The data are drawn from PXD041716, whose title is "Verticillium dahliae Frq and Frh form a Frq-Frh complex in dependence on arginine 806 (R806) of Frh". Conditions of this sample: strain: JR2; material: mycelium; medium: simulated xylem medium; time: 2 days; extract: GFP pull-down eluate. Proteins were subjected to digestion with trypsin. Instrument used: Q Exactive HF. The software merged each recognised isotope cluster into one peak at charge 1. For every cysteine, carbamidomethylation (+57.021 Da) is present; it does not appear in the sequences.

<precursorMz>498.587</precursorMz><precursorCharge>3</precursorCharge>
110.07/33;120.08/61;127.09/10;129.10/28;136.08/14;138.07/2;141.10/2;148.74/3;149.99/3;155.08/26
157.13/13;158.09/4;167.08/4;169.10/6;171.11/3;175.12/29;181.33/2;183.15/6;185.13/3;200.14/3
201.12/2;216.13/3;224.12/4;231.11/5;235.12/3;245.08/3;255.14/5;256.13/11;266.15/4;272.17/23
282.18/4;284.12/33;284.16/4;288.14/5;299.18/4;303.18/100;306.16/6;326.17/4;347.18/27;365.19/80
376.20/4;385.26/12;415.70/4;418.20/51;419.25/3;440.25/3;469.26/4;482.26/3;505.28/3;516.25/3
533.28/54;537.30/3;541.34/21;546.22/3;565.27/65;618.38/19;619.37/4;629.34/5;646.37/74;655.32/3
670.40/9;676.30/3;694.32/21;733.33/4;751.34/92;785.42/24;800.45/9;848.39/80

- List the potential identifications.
  NLHPALPGEFDGAR
Confidence: confident, 99%

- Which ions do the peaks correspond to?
  110.07,immonium H
120.08,immonium F
127.09,int. PG-CO
141.10,int. PA-CO
155.08,int. PG
157.13,int. AL-CO
158.09,y1-NH3+
169.10,int. PA
175.12,y1+
185.13,int. AL
200.14,a2+
235.12,int. HP
282.18,int. PAL
284.12,int. PGE
303.18,y3+
306.16,int. HPA
347.18,b3-H2O+
365.19,b3+
415.70,y8-H2O++
418.20,y4+
516.25,b5-NH3+
533.28,b5+
546.22,int. PGEFD
565.27,y5+
618.38,a6+
629.34,b6-NH3+
646.37,b6+
676.30,y6-H2O+
694.32,y6+
733.33,y7-H2O+
751.34,y7+
800.45,b8+
848.39,y8+

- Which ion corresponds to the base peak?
  The ion observed at m/z 303.18 is y3+. It represents the last 3 residues (GAR), charge 1+.

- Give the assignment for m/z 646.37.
  You are looking at b6+ at m/z 646.37, which corresponds to the first 6 residues (NLHPAL), charge 1+.

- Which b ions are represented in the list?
  b3, b5, b6 and b8.